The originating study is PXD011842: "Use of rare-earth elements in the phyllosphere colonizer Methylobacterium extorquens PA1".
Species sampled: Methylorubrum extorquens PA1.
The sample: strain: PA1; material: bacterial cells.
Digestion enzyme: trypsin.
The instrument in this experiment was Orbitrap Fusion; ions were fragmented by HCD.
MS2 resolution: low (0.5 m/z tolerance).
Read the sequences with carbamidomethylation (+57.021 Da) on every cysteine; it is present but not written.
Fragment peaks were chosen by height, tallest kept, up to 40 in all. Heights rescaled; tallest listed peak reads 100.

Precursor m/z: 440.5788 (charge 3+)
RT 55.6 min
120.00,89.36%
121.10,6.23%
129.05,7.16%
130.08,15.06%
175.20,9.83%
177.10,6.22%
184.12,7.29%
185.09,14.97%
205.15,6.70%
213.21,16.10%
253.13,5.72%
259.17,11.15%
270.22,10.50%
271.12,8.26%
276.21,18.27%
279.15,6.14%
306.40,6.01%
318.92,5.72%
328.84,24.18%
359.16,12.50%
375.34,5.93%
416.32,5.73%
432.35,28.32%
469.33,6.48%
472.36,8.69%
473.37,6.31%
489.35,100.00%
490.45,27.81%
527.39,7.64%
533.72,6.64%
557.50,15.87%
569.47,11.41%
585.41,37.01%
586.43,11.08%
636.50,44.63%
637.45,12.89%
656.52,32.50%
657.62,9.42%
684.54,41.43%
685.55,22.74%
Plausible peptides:
1. LREWVFGGVTR (prob. 99%)
Modifications: none; Error: -0.0 ppm; Bond coverage: 8 of 10; Stretches of unproven order: L1-R2, E3-W4
Explained peaks:
120.00,89.36% imm F
121.10,6.23% n/a
129.05,7.16% n/a
130.08,15.06% n/a
175.20,9.83% y1
177.10,6.22% n/a
184.12,7.29% n/a
185.09,14.97% n/a
205.15,6.70% n/a
213.21,16.10% n/a
253.13,5.72% n/a
259.17,11.15% y2-17
270.22,10.50% b2
271.12,8.26% n/a
276.21,18.27% y2
279.15,6.14% n/a
306.40,6.01% n/a
318.92,5.72% y6^2+
328.84,24.18% n/a
359.16,12.50% n/a
375.34,5.93% y3
416.32,5.73% b6^2+
432.35,28.32% y4
469.33,6.48% n/a
472.36,8.69% y5-17
473.37,6.31% n/a
489.35,100.00% y5
490.45,27.81% y5 isotope
527.39,7.64% n/a
533.72,6.64% n/a
557.50,15.87% n/a
569.47,11.41% n/a
585.41,37.01% b4
586.43,11.08% b4 isotope
636.50,44.63% y6
637.45,12.89% y6 isotope
656.52,32.50% n/a
657.62,9.42% n/a
684.54,41.43% b5
685.55,22.74% b5 isotope